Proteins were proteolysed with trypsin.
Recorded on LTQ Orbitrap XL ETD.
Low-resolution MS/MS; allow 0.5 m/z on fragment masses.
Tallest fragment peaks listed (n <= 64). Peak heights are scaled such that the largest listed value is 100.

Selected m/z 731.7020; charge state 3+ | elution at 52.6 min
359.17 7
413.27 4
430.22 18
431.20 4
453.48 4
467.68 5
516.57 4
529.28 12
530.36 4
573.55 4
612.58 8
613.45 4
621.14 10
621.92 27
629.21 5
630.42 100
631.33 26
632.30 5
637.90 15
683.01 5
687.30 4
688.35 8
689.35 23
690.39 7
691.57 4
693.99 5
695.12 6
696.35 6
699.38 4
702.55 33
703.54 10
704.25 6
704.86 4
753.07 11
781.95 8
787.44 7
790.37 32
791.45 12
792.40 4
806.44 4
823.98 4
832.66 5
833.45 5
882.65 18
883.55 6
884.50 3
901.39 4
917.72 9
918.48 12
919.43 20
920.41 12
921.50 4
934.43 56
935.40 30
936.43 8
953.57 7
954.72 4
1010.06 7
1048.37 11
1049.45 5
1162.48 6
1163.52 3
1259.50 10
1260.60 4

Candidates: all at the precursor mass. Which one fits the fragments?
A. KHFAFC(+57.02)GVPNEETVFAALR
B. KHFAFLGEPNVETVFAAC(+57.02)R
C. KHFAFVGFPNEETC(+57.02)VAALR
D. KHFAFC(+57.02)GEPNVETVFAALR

Best fit: C
b and y ions that find a matching peak: 11 for A, 9 for B, 27 for C and 11 for D.

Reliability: 0.99
Explained peaks:
359.17  y3
430.22  y4
529.28  y5
689.35  y6
790.37  y7
919.43  y8
1048.37  y9
1162.48  y10
1259.50  y11
630.42  y11++
781.95  y14++
787.44  b7
934.43  b8
467.68  b8++
637.90  b11++
702.55  b12++
753.07  b13++
882.65  b15++
917.72  b16++
953.57  b17++
1010.06  b18++
901.39  y8-H2O
431.20  y4 13C
530.36  y5 13C
690.39  y6 13C
791.45  y7 13C
920.41  y8 13C
935.40  b8 13C
1049.45  y9 13C
1163.52  y10 13C
1260.60  y11 13C